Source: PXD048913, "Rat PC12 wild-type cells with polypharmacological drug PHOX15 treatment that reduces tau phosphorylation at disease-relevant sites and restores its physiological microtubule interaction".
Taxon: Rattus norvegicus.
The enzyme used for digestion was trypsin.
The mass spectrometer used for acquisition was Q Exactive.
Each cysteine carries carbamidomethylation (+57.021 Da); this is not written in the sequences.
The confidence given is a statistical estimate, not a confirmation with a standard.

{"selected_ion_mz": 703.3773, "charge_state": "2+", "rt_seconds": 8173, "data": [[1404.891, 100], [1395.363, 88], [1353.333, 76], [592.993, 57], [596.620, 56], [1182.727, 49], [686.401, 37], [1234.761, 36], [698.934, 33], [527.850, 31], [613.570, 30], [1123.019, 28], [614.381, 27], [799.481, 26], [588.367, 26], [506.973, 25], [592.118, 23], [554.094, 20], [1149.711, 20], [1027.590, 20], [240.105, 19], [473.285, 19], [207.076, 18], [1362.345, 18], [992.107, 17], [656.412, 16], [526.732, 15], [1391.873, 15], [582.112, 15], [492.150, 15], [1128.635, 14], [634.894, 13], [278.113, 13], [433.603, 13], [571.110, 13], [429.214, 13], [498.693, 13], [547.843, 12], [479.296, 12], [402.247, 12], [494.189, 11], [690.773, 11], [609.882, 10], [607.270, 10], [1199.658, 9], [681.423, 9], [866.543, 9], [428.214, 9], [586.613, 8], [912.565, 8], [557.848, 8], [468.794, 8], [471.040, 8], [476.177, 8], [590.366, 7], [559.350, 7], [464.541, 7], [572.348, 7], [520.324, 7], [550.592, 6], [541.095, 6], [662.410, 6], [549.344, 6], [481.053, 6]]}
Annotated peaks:
| m/z | ion |
|---|---|
| 402.247 | y3 |
| 473.285 | y4 |
| 572.348 | y5 |
| 686.401 | y6 |
| 799.481 | y7 |
| 912.565 | y8 |
| 1027.590 | y9 |
| 1128.635 | y10 |
| 1199.658 | y11 |
| 207.076 | b1 |
| 278.113 | b2 |
| 494.189 | b4 |
| 607.270 | b5 |
| 476.177 | b4-H2O |
Peptide matches:
#1 [Carbamyl]-YATDLLNVALNR (0.85)
#2 none of these (0.15)
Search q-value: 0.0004
Source protein: 3-keto-steroid reductase/17-beta-hydroxysteroid dehydrogenase 7 (Hsd17b7, Q62904)
Protein's organism: Rattus norvegicus
Residues whose order the peaks leave open: L10-R12